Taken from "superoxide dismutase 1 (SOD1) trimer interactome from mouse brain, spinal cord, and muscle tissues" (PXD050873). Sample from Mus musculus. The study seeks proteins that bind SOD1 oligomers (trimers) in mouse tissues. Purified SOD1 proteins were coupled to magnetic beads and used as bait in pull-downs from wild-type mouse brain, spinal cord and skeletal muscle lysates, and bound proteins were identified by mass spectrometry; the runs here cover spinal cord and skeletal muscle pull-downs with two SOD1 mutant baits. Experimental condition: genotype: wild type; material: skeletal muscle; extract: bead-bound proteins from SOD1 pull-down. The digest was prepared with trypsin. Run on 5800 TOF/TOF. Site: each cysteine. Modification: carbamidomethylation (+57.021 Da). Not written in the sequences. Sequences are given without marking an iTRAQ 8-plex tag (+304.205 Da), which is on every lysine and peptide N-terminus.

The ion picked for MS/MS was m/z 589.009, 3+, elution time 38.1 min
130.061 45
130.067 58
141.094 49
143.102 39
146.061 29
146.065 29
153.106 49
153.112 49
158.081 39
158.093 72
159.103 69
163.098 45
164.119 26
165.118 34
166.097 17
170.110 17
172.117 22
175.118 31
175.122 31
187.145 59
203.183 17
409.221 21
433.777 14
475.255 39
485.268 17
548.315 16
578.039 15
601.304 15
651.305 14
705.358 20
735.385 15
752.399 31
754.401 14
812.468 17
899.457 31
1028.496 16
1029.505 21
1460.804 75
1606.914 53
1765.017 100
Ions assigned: y1 175.12, y3 409.22, y6 752.40, y7 899.46, y8 1028.50, b2++ 433.78, y1-NH3 158.09
Plausible peptides:
1. KEFTLEFSR	99%
Mods: only the fixed ones | Calculated mass: 1764.0031 Da | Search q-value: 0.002 | Residues whose order the peaks leave open: T4-E6, F7-S8